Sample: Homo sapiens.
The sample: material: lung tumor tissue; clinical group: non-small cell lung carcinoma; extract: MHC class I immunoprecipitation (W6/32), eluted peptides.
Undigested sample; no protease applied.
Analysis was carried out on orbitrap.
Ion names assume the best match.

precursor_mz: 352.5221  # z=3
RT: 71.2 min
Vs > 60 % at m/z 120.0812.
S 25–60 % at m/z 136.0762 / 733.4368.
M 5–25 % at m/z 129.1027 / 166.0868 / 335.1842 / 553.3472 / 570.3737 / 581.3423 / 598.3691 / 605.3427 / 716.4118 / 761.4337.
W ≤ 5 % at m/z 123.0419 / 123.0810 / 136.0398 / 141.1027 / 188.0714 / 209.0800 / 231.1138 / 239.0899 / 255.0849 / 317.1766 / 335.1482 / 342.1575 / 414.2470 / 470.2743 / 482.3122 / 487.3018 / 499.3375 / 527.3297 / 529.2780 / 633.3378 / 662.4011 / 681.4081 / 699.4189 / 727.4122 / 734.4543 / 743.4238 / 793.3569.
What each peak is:
mz,ion
120.0812,immonium F
136.0762,immonium Y
166.0868,y1
414.2470,b3
470.2743,int. ERLA
499.3375,a4
527.3297,b4
570.3737,a5
581.3423,b5-NH3
598.3691,b5
733.4368,a6
743.4238,b6-H2O
761.4337,b6
Proposed sequence: KERLAYEF
Conf.: near certain
Other contenders: n/a
Modified residues: none
Elemental formula: C49H74N12O14
Theoretical neutral mass: 1054.5447 Da
Cleavages seen: 5 of 7
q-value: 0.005
From protein: Poly [ADP-ribose] polymerase tankyrase-2 (TNKS2, Q9H2K2)
Position in protein: 323-330
Species: Homo sapiens